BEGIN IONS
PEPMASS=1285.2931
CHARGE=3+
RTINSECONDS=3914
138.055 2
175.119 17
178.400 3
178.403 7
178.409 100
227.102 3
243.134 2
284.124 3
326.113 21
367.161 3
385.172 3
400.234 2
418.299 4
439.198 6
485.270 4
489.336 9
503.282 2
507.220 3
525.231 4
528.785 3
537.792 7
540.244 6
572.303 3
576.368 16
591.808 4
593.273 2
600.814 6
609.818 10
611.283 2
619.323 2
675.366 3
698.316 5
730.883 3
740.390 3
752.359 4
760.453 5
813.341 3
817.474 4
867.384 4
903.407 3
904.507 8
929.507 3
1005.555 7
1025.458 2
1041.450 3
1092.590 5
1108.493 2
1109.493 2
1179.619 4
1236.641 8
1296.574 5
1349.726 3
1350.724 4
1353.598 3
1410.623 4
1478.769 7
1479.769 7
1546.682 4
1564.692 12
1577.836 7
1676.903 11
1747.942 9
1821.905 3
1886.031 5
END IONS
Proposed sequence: [TMTpro]-LASPSGSTSSGLEVVAPEGTSAPGGGPGTLDDSATIC[Trioxidation]R
Certainty: strong
Modifications: a TMTpro tag on the N-terminus and trioxidation on C37 | Precursor error: +2.0 ppm | Explained intensity: 53% | Bonds covered: 27 of 37 | Order not shown by the fragments: P4-S5, P17-A22, P23-G24, P27-T29, L30-D31
Peak assignments:
175.119  y1 +R
326.113  y2 +C[Trioxidation]
439.198  y3 +I
540.244  y4 +T
611.283  y5 +A
698.316  y6 +S
813.341  y7 +D
1041.450  y9 +LD
1296.574  y12 +PGT
1353.598  y13 +G
1410.623  y14 +G
1564.692  y16 +PG
418.299  b1 +[TMTpro]-L
489.336  b2 +A
576.368  b3 +S
760.453  b5 +PS
817.474  b6 +G
904.507  b7 +S
1005.555  b8 +T
1092.590  b9 +S
1179.619  b10 +S
1236.641  b11 +G
1349.726  b12 +L
1478.769  b13 +E
1577.836  b14 +V
1676.903  b15 +V
1747.942  b16 +A
593.273  y5-H2O
1546.682  y16-H2O
903.407  y19-H2O++
227.102  int. PE
243.134  int. LE
284.124  int. PEG
385.172  int. PEGT
1350.724  b12 isotope
1479.769  b13 isotope

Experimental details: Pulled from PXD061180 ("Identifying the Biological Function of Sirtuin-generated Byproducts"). Organism: Homo sapiens. Experimental condition: strain: HCT116; material: cell lysate; extract: soluble fraction after 48-58 °C heat gradient; multiplexed treatments: water control, O-acetyl-ADP-ribose, ADP-ribose, nicotinamide, NAD, AMP (1 mM each). Protease for the digest: trypsin. For these measurements the instrument was Orbitrap Fusion Lumos and fragmentation was done by HCD.